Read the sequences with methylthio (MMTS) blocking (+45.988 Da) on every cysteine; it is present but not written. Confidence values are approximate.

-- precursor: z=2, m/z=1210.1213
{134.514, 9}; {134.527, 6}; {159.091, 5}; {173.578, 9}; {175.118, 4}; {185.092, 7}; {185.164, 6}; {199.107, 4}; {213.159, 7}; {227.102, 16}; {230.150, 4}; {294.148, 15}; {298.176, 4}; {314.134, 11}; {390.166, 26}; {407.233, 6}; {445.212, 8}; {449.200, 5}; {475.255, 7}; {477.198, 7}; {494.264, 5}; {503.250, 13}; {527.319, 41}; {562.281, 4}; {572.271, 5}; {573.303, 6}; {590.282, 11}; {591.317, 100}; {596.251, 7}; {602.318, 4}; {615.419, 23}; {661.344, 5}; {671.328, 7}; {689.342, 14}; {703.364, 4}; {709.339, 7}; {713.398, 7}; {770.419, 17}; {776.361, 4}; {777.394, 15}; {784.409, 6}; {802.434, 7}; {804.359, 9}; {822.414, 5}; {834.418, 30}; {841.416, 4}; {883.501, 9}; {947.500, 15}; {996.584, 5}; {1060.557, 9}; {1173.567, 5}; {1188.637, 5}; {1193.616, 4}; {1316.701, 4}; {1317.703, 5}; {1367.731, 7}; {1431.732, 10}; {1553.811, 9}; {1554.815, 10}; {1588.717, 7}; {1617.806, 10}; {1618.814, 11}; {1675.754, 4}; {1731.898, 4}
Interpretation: VLSPEYLWDQQLLGWPSIM(+15.99)K
Estimated confidence: 99%
Chemical formula: C114H171N25O31S
Intensity explained: 72%
Backbone bonds with an ion: 12 of 19
Source protein: Histo-blood group ABO system transferase (Abo, P38649)
Protein positions: 297-316
Species: Mus musculus
Measured neutral mass: 2418.228 Da
Peak assignments: [(591.317, "y5"), (527.319, "y5-CH4SO"), (834.418, "y7"), (390.166, "int. PEY"), (770.419, "y7-CH4SO"), (227.102, "int. PE"), (294.148, "y2"), (947.500, "y8"), (777.394, "y6"), (503.250, "int. PEYL"), (314.134, "int. SPE"), (1618.814, "y13 M+1"), (1431.732, "y12"), (1617.806, "y13"), (1554.815, "y13-CH4SO M+1"), (804.359, "int. PEYLWD"), (1553.811, "y13-CH4SO"), (883.501, "y8-CH4SO"), (445.212, "int. PSIM(+15.99)"), (213.159, "b2"), (477.198, "int. SPEY"), (713.398, "y6-CH4SO"), (1367.731, "y12-CH4SO"), (185.092, "int. SP"), (802.434, "b7"), (573.303, "y5-H2O"), (185.164, "a2"), (407.233, "y3"), (159.091, "imm W"), (494.264, "y4"), (996.584, "y9-CH4SO"), (1188.637, "y10"), (1317.703, "y11 M+1"), (199.107, "int. PE-CO"), (1316.701, "y11"), (298.176, "int. LSP"), (230.150, "y2-CH4SO")]

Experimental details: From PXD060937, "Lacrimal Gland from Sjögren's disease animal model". The biological source of the sample is Mus musculus. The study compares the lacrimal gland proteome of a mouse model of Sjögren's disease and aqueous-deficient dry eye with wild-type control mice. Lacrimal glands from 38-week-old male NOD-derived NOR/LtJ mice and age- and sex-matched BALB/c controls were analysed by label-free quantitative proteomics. Experimental condition: material: lacrimal gland; strain: BALB/c; health: healthy control; time: 38 weeks of age; extract: urea lysate, S-Trap tryptic digest. Digestion enzyme: trypsin. Instrument and fragmentation method: Orbitrap Fusion ETD, HCD.